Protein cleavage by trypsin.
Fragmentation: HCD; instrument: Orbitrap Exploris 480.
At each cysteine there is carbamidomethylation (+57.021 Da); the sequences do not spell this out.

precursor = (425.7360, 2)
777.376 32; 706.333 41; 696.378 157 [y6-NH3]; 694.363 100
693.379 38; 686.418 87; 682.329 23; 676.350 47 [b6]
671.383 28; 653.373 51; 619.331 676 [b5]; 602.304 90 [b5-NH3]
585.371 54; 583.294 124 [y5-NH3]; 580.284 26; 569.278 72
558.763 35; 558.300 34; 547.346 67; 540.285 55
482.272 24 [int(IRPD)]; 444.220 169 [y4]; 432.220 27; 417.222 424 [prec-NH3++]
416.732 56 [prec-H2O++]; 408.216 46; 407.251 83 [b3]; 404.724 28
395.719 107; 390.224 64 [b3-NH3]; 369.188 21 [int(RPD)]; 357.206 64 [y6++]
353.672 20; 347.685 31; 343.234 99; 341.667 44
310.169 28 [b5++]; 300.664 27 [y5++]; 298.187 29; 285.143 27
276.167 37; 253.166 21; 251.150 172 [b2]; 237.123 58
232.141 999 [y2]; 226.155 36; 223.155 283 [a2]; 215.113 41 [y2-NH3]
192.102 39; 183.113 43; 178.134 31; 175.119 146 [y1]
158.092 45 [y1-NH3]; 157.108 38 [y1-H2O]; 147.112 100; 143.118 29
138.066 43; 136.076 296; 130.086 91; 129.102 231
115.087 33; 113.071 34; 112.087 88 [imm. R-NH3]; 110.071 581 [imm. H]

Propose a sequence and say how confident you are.
HIRPDGR
Confidence: 95%